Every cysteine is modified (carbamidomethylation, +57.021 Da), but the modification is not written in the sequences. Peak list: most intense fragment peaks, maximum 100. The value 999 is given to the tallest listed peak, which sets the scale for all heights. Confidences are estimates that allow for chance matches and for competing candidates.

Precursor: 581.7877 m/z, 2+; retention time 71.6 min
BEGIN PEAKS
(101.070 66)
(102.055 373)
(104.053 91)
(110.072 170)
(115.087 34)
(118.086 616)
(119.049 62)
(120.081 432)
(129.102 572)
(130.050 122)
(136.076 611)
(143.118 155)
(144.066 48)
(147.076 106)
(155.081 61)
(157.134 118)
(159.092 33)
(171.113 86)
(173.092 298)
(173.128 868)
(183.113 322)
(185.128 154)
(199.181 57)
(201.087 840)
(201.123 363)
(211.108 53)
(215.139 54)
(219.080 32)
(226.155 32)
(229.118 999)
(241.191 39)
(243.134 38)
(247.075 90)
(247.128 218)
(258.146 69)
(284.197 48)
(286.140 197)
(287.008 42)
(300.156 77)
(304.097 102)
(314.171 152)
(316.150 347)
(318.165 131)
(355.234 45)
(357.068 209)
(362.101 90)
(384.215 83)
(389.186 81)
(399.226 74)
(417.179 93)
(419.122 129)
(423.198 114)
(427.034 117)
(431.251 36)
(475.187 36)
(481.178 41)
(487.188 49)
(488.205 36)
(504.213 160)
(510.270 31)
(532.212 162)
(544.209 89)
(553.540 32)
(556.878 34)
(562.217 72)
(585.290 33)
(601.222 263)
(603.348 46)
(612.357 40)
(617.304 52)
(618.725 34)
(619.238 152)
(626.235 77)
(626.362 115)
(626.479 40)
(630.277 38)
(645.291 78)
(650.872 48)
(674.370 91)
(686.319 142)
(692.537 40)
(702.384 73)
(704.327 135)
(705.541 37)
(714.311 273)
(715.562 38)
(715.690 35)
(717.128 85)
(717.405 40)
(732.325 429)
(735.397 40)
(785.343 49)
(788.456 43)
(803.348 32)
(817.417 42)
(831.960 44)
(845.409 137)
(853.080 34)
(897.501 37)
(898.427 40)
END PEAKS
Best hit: SLDMDGIIAEV (99%)
Mods: none | Elemental formula: C49H83N11O19S | Calculated monoisotopic mass: 1161.5587 Da | Precursor mass error: +1.8 ppm | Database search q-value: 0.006 | Source protein: Keratin, type II cytoskeletal 8 (Krt8, P11679) | Residues whose order the peaks leave open: S1-L2, M4-D5
Identified fragments: 102.055 immonium E | 104.053 immonium M | 118.086 y1 | 173.128 a2 | 183.113 b2-H2O | 201.123 b2 | 229.118 y2-H2O | 247.128 y2 | 284.197 int. GII | 286.140 int. DGI | 300.156 y3-H2O | 304.097 int. MDG | 314.171 int. IAE | 316.150 b3 | 318.165 y3 | 355.234 int. GIIA | 362.101 int. DMD | 399.226 int. DGII | 417.179 int. MDGI | 419.122 int. DMDG | 431.251 y4 | 475.187 int. LDMD | 544.209 b5-H2O | 562.217 b5 | 601.222 b6-H2O | 619.238 b6 | 704.327 a7 | 714.311 b7-H2O | 732.325 b7 | 845.409 b8 | 898.427 b9-H2O

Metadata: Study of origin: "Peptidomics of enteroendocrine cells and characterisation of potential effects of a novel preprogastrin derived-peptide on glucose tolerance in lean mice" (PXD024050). The material is from Mus musculus. Take into account that no protease digestion was applied to these peptides. Mass spectrometer used: Q Exactive.